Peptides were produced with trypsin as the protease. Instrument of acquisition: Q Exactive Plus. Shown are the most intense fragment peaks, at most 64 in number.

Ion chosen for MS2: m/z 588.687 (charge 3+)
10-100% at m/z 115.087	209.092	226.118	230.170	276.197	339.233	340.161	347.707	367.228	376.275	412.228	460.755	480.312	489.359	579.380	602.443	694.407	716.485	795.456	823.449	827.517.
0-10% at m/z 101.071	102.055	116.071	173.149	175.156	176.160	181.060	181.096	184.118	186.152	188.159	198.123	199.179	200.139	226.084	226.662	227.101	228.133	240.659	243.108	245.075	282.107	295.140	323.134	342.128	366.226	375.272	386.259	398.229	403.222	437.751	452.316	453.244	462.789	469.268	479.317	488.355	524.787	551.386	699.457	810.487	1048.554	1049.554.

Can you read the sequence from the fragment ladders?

A precursor at m/z 588.687 with charge 3+ means a neutral mass of 1763.039 Da.

y series, C-terminal end first, starting from the mass of water plus a proton (19.018):
y1 376.275: +357.257 = K(+229.16)
y2 489.359: +113.084 = L/I
y3 602.443: +113.084 = L/I
y4 716.485: +114.042 = N
Final y -> MH+: 1047.56 = residues not identified by this step

b ladder, starting at 1.007 for a proton, read from the N-terminus:
b1 367.228: +366.221 = H with the terminal +229.16
b2 480.312: +113.084 = L/I
b3 579.380: +99.068 = V
b4 694.407: +115.027 = D
b5 823.449: +129.042 = E
b7 1048.554: +225.105 = a gap that may be P + Q (this step gives no order)

Together the steps give (+229.16)-HLVDE[225.105 Da]NLLK(+229.16), with each open stretch written as its mass. Read L as L or I.

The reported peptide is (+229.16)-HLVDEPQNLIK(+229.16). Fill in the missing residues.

225.105: PQ, 225.111 by calculation
Total: 1763.035 Da calculated, 1763.039 Da from the precursor.

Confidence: 99%
Explained peaks: y1 376.275, y2 489.359, y3 602.443, y4 716.485, b1 367.228, b1²⁺ 184.118, b2 480.312, b2²⁺ 240.659, b3 579.380, b4 694.407, b4²⁺ 347.707, b5 823.449, b5²⁺ 412.228, b6²⁺ 460.755, b7 1048.554, b7²⁺ 524.787, y4-NH3 699.457, y5-NH3 827.517, y6-NH3²⁺ 462.789, b5-H2O²⁺ 403.222, a1 339.233, a2 452.316, a3 551.386, a5 795.456, PQ-CO internal 198.123, NL-CO internal 200.139, EP-H2O internal 209.092, PQ internal 226.118, EP internal 227.101, NL internal 228.133, QN internal 243.108, DE internal 245.075, PQN internal 340.161, DEP internal 342.128, PQNL internal 453.244, Imm-Q 101.071, Imm-E 102.055, cleaved tag 230.170, b7+i 1049.554